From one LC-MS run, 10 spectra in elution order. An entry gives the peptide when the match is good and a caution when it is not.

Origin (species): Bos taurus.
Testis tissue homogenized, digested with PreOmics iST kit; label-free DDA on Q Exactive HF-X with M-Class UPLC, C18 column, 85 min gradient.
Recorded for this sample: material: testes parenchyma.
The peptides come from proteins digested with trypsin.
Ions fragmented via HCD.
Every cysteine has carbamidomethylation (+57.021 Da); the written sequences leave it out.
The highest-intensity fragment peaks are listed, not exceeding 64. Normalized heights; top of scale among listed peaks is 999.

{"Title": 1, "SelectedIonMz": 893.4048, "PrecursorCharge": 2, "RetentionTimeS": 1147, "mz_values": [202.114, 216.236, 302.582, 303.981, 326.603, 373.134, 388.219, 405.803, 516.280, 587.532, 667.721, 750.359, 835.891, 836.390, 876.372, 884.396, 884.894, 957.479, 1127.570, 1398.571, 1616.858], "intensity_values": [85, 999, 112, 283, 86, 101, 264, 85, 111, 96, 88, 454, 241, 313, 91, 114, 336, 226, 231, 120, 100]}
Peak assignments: 373.134 is int P[Oxidation]GSD, 388.219 is y4, 516.280 is y6, 750.359 is y16^2, 835.891 is y18^2, 836.390 is y18^2 M+1, 884.396 is precursor-18^2, 884.894 is precursor-17^2, 957.479 is y10, 1127.570 is y12, 1398.571 is b15
Best hit: DGNP[Oxidation]GSDGLP[Oxidation]GRDGAP[Oxidation]GAK
Conf.: 35%

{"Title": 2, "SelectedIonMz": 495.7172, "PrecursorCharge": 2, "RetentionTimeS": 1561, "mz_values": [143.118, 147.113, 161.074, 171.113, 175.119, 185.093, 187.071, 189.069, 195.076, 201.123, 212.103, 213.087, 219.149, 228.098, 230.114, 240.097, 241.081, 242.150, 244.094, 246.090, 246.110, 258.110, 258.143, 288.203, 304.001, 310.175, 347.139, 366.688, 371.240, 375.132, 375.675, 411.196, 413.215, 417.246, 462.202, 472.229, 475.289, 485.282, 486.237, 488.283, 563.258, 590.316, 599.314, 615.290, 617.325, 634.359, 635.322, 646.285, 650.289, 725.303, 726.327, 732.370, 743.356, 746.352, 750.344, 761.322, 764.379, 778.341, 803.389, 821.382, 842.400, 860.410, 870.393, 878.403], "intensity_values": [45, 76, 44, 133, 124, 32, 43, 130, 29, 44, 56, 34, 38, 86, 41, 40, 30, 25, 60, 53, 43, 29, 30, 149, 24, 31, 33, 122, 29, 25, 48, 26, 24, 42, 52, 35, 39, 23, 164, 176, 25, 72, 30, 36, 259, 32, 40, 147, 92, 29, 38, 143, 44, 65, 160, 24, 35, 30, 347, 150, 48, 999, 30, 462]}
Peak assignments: 175.119 is y1, 185.093 is a2, 195.076 is b2-18, 213.087 is b2, 563.258 is y4, 650.289 is y5, 761.322 is y6-17, 778.341 is y6
Best hit: DPQSSWDR
Conf.: 70%

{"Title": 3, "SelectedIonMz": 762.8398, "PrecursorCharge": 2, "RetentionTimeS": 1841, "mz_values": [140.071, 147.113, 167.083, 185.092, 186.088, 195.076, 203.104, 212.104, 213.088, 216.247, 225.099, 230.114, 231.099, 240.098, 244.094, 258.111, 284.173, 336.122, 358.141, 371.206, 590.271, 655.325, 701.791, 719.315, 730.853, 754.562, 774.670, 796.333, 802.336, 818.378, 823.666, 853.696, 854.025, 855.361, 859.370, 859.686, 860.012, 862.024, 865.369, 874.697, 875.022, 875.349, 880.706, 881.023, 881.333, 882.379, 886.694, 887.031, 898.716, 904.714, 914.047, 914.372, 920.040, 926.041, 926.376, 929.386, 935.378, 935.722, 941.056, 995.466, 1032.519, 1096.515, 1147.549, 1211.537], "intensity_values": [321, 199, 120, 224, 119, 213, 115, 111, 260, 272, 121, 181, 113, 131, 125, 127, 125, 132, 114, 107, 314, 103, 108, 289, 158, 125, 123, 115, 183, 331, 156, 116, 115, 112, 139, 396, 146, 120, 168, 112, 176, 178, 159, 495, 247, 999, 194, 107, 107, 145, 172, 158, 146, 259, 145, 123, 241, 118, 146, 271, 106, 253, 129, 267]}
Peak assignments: 186.088 is b2, 212.104 is int GGP, 590.271 is y6, 719.315 is y7, 818.378 is y8-64, 882.379 is y8, 995.466 is y9, 1032.519 is y10-64, 1096.515 is y10, 1211.537 is y11
Best hit: ANQDTIYEGM[Oxidation]GGPR
Conf.: 75%
Alternatives: ANQDTIYEGMGGP[Oxidation]R 20%

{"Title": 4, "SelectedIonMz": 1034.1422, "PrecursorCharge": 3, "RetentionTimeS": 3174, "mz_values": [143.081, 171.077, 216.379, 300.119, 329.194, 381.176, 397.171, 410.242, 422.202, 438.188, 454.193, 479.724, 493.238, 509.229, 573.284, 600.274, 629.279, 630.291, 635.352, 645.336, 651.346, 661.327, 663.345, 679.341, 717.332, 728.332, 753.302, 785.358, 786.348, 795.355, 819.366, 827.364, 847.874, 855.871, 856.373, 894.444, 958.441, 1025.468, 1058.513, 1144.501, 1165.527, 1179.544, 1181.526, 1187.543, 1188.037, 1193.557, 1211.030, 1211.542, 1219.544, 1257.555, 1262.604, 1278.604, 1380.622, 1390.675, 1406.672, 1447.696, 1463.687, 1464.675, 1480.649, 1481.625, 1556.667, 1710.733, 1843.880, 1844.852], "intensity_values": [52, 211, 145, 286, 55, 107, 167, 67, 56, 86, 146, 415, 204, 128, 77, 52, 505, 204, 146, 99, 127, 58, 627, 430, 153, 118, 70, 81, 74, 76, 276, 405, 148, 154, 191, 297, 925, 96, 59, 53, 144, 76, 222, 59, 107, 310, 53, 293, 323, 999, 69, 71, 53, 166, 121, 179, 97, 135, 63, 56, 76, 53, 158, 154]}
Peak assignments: 143.081 is int P[Oxidation]G-28, 171.077 is int P[Oxidation]G, 300.119 is int P[Oxidation]GE, 329.194 is y3, 397.171 is int PP[Oxidation]GE, 422.202 is int P[Oxidation]GPPG, 479.724 is y10^2, 493.238 is int P[Oxidation]GPPGA, 573.284 is y5, 600.274 is int P[Oxidation]GPQGF, 629.279 is y13^2, 635.352 is a8, 645.336 is b8-18, 663.345 is b8, 717.332 is y7, 827.364 is y17^2, 855.871 is y18^2, 856.373 is y18^2 M+1, 894.444 is y10-64, 958.441 is y10, 1144.501 is y12, 1187.543 is y25-64^2, 1188.037 is y25-64^2 M+1, 1193.557 is y13-64, 1211.030 is y25-17^2, 1219.544 is y25^2, 1257.555 is y13, 1262.604 is b14, 1380.622 is y29^2, 1390.675 is b15, 1447.696 is b16, 1556.667 is y16, 1710.733 is y18, 1843.880 is b20
Best hit: GLP[Oxidation]GPPGAP[Oxidation]GPQGFQGPP[Oxidation]GEP[Oxidation]GEP[Oxidation]GASGPM[Oxidation]GPR
Conf.: 15%
Alternatives: GLP[Oxidation]GPP[Oxidation]GAPGPQGFQGPP[Oxidation]GEP[Oxidation]GEP[Oxidation]GASGPM[Oxidation]GPR 15%; GLPGPP[Oxidation]GAP[Oxidation]GPQGFQGPP[Oxidation]GEP[Oxidation]GEP[Oxidation]GASGPM[Oxidation]GPR 5%

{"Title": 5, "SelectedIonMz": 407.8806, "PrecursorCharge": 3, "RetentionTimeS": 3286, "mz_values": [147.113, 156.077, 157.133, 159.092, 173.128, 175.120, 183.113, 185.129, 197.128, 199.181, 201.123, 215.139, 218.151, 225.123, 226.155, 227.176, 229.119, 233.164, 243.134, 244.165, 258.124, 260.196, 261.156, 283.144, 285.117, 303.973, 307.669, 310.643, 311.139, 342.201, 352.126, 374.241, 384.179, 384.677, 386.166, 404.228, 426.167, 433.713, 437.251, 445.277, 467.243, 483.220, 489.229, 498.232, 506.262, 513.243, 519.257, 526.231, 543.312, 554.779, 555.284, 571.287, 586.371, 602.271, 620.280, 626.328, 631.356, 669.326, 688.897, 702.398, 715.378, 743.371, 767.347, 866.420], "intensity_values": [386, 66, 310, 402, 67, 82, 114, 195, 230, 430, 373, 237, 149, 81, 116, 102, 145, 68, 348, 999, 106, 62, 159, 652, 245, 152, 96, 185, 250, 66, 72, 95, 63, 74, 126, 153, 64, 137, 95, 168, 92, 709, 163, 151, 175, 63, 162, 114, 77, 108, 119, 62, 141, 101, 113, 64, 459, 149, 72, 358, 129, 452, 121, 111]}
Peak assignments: 199.181 is a2, 227.176 is b2, 285.117 is y2, 310.643 is y5^2, 342.201 is int LEV, 384.179 is y6^2, 386.166 is y3, 433.713 is y7^2, 483.220 is y4, 489.229 is y8-18^2, 498.232 is y8^2, 513.243 is int EVFH, 554.779 is y9^2, 555.284 is y9^2 M+1, 602.271 is y5-18, 620.280 is y5, 767.347 is y6, 866.420 is y7
Best hit: ILEVFHPTHE
Conf.: 99%

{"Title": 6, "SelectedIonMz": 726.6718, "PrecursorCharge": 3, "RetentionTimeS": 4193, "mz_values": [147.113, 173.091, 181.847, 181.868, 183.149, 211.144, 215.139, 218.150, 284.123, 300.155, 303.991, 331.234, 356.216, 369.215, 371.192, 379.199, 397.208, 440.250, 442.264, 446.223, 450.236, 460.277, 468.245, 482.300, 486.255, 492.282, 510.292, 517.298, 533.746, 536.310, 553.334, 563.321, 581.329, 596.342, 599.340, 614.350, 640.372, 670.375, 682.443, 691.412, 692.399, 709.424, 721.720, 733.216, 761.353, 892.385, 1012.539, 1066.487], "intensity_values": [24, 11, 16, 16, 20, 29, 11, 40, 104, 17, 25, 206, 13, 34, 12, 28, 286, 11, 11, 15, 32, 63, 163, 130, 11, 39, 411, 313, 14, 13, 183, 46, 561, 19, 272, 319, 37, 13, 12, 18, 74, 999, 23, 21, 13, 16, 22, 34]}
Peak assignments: 147.113 is y1, 446.223 is y4, 761.353 is y6, 892.385 is y7
Best hit: AGREEILECQVMWEPDSK picked at isotope +1
Conf.: 55%

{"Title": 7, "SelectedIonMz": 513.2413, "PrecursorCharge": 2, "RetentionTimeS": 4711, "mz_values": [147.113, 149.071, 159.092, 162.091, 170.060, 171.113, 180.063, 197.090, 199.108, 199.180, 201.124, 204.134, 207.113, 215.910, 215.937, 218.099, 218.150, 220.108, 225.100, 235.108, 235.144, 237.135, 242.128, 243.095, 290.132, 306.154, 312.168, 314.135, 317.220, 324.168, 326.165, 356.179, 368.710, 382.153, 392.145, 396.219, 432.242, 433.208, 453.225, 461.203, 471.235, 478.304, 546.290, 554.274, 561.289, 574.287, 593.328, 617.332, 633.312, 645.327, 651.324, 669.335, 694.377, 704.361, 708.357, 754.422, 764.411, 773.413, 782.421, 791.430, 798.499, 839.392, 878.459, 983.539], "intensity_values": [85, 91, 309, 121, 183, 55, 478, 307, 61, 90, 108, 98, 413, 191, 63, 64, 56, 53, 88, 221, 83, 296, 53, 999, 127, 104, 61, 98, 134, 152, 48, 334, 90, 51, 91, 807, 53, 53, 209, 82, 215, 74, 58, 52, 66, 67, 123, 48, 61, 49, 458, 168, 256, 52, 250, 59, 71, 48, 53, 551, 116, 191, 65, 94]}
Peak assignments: 147.113 is y1, 159.092 is imm(W), 204.134 is y2, 290.132 is a2, 317.220 is y3, 432.242 is y4, 561.289 is y5, 708.357 is y6, 839.392 is y7
Best hit: WMFEDIGK
Conf.: 90%

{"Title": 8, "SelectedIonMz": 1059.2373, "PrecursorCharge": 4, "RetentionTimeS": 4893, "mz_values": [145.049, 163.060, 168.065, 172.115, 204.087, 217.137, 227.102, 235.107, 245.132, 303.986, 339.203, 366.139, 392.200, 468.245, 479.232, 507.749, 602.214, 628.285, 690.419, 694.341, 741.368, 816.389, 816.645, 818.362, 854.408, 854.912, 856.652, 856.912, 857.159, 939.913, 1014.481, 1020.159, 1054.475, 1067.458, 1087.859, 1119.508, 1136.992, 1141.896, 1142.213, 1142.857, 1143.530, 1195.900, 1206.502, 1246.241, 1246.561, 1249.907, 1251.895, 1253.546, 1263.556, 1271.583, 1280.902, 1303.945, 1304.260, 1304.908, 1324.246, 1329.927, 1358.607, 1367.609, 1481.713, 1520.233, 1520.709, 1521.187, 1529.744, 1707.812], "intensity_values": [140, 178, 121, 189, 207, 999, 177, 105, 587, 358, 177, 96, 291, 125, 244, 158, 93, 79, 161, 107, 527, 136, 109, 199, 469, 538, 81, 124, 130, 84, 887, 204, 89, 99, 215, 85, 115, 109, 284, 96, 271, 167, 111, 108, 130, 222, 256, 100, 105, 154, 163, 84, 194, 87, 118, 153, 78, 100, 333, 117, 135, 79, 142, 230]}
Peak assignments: 217.137 is a2, 227.102 is int PE, 235.107 is int FS, 245.132 is b2, 339.203 is int PLQ, 392.200 is b3, 468.245 is int EPLQ, 479.232 is b4, 507.749 is y10^2, 602.214 is int PEEMD, 694.341 is int PEPLQE, 741.368 is y14^2, 818.362 is y8, 854.408 is y16^2, 854.912 is y16^2 M+1, 1014.481 is y10, 1054.475 is precursor-17^4, 1119.508 is b19^2, 1143.530 is y11, 1251.895 is y34^3, 1271.583 is y12, 1280.902 is y35^3, 1329.927 is y36^3, 1367.609 is y37^3, 1481.713 is y14, 1707.812 is y16
Best hit: MLFSPEEMDLPHEQPQEAQEGTPEPLQEPVSSSESGHK picked at isotope +2
Conf.: 85%

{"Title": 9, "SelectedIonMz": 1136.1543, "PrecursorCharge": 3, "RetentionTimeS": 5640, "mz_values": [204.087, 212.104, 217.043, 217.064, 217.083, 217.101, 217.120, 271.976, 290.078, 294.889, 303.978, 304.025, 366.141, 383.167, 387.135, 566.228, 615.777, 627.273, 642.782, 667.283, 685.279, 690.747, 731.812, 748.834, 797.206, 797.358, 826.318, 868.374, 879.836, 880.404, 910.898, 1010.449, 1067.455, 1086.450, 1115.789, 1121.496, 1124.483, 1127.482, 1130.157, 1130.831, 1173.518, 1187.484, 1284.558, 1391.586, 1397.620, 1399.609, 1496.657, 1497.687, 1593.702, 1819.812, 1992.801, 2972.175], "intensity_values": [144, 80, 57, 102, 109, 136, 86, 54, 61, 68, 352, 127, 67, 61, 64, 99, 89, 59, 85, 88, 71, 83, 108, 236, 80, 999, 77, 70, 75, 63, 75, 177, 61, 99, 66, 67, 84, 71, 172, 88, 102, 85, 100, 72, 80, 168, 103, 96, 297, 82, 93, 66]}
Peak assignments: 290.078 is b2, 387.135 is int CPE, 566.228 is b4, 642.782 is y11-18^2, 685.279 is y6, 748.834 is y13^2, 797.358 is y14^2, 826.318 is b6, 1010.449 is y9, 1086.450 is b8, 1130.157 is precursor-17^3, 1173.518 is y10, 1187.484 is b9, 1284.558 is y11-18, 1399.609 is y12, 1496.657 is y13, 1593.702 is y14, 1819.812 is y16
Best hit: CEYLMELM[Oxidation]TPAACPEPPPEYPVEGDHDEL picked at isotope +1
Conf.: 85%

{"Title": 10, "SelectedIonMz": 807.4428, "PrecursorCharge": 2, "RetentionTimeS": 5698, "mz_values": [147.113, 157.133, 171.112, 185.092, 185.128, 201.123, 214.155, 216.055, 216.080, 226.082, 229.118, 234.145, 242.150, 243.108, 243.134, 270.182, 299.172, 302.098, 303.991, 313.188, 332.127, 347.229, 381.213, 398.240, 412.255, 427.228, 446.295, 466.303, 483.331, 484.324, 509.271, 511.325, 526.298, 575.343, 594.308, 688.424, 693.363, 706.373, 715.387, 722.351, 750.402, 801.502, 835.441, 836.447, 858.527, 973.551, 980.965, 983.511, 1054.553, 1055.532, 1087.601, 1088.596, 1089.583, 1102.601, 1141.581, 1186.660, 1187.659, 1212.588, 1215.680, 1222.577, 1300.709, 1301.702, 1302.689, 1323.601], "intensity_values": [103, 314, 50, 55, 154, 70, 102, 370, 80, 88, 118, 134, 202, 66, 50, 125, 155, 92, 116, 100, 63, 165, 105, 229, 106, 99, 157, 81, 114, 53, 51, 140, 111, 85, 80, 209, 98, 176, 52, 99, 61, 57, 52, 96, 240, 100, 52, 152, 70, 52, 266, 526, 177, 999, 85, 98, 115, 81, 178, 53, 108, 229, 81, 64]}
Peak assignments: 147.113 is y1, 157.133 is a2, 185.128 is b2, 234.145 is y2, 313.188 is b3, 347.229 is y3, 427.228 is b4, 446.295 is y4, 509.271 is b5-17, 526.298 is b5, 575.343 is y5, 688.424 is y6, 706.373 is y13-18^2, 715.387 is y13^2, 801.502 is y7, 858.527 is y8, 973.551 is y9, 1088.596 is y10, 1187.659 is y11, 1301.702 is y12
Best hit: AIQNVN[Deamidated]DGILEVLSK
Conf.: 95%